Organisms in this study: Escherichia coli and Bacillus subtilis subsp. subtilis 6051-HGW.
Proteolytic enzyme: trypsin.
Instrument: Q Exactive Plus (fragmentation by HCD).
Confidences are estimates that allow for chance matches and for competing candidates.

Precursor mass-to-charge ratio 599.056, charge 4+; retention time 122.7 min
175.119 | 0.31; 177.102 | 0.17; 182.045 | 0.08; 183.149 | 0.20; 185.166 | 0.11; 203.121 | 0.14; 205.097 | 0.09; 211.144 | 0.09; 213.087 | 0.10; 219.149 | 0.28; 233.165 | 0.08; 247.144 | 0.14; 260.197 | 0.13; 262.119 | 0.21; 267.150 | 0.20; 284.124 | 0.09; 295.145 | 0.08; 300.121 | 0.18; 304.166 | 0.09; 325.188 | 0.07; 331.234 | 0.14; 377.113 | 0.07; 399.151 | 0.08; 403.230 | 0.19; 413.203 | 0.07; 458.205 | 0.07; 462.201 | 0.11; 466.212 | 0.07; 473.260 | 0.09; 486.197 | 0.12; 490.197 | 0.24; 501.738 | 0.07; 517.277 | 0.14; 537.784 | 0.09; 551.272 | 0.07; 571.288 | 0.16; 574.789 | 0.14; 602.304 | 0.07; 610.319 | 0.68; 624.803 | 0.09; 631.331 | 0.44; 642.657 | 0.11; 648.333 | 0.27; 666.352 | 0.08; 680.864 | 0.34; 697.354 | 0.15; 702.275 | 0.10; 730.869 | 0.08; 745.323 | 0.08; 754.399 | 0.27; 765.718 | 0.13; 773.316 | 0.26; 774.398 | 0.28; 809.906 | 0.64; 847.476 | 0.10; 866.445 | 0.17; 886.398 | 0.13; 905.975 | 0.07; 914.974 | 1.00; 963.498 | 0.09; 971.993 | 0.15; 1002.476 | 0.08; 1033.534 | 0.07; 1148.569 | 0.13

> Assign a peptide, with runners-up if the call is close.
1. VGFFNPIASEKEEGTRLDLDR: very high

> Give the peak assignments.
{"175.119": "y1", "403.230": "y3", "473.260": "y8 2+", "537.784": "y9 2+", "602.304": "y10 2+", "666.352": "y11 2+", "730.869": "y12 2+", "774.398": "y13 2+", "809.906": "y14 2+", "866.445": "y15 2+", "914.974": "y16 2+", "610.319": "y16 3+", "971.993": "y17 2+", "648.333": "y17 3+", "697.354": "y18 3+", "304.166": "b3", "905.975": "y16-H2O 2+", "177.102": "int(GF-CO)", "183.149": "int(PI-CO)", "205.097": "int(GF)", "211.144": "int(PI)", "262.119": "int(FN)", "267.150": "int(FF-CO)", "295.145": "int(FF)", "325.188": "int(NPI)", "466.212": "int(GFFN)"}